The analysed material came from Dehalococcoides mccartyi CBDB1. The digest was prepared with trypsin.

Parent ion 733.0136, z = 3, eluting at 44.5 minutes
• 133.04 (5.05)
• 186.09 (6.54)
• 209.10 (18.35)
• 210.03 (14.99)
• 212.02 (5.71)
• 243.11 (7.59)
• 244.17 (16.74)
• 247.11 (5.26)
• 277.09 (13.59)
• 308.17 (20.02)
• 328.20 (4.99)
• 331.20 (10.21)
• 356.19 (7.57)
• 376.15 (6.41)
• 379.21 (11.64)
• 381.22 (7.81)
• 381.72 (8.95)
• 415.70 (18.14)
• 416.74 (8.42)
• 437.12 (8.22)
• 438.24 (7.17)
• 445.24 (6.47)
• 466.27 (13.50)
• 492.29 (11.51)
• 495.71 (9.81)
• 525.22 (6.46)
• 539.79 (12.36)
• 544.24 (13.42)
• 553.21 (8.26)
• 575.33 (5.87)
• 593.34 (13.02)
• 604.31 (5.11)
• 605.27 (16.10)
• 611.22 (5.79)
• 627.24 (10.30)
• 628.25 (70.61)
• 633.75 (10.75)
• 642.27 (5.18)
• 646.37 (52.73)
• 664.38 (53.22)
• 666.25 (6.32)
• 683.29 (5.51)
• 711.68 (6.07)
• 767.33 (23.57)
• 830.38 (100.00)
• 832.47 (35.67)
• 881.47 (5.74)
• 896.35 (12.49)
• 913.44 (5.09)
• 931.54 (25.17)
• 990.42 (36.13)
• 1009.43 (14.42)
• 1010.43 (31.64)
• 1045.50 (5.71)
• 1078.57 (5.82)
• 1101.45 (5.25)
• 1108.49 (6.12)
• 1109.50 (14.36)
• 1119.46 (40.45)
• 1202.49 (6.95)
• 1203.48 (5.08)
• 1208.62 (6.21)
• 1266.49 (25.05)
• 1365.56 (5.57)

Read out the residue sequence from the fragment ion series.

The precursor sits at m/z 733.0136 with charge 3+, so the neutral mass is 2196.019 Da.

y ladder, read from the C-terminal end, beginning with water plus a proton (19.018):
y2 244.17: +225.15 = possibly K + P
y3 331.20: +87.03 = S
y4 445.24: +114.04 = N
y5 605.27: +160.03 = C(+57.02)
y7 830.38: +225.11 = possibly P + Q
y8 990.42: +160.04 = C(+57.02)
y9 1119.46: +129.04 = E
y10 1266.49: +147.03 = M(+15.99)
y11 1365.56: +99.07 = V
What remains between the final y ion and the whole peptide (MH+)? 831.47 = a stretch of undetermined residues

b series (read from the N-terminus; start 1.007, a proton):
b2 209.10: +208.09 = possibly A + H
b3 308.17: +99.07 = V
b4 379.21: +71.04 = A
b5 492.29: +113.08 = L/I
b6 593.34: +101.05 = T
b7 664.38: +71.04 = A
b9 832.47: +168.09 = possibly A + P
b10 931.54: +99.07 = V
b11 1078.57: +147.03 = M(+15.99)

Sequence with mass gaps: [gap 208.09]VALTA[gap 168.09]VM[Oxidation]EC[Carbamidomethyl][gap 225.11]C[Carbamidomethyl]NS[gap 225.15]. L stands for leucine or isoleucine, which have the same mass.

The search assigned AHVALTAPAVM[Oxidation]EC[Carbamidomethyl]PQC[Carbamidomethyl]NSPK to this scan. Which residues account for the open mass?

208.09 Da is AH, whose residues add up to 208.096.
168.09 Da is PA, whose residues add up to 168.090.
225.11 Da is PQ, whose residues add up to 225.111.
225.15 Da is PK, whose residues add up to 225.148.
The peptide's calculated mass is 2196.013 Da.

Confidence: firm
Fragment matches:
mz,ion
244.17,y2
331.20,y3
445.24,y4
605.27,y5
830.38,y7
415.70,y7^2+
990.42,y8
495.71,y8^2+
1119.46,y9
1266.49,y10
633.75,y10^2+
1365.56,y11
683.29,y11^2+
767.33,y13^2+
209.10,b2
308.17,b3
379.21,b4
492.29,b5
593.34,b6
664.38,b7
381.22,b8^2+
832.47,b9
416.74,b9^2+
931.54,b10
466.27,b10^2+
1078.57,b11
539.79,b11^2+
604.31,b12^2+
1101.45,y9-H2O
1202.49,y10-CH4SO
575.33,b6-H2O
646.37,b7-H2O
711.68,prec-CH4SO^3+
247.11,int VM[Oxidation]
277.09,int M[Oxidation]E
376.15,int VM[Oxidation]E
437.12,int M[Oxidation]EC[Carbamidomethyl]
544.24,int PAVM[Oxidation]E
133.04,immonium C(cam)
Probably mixed in: GQGLVLETDM[Oxidation]GDGR, 2+, precursor 732.34. Ions: b2 186.09, b3 243.11, b4 356.19, y6 666.25, y8 896.35, y9 1009.43, y10 1108.49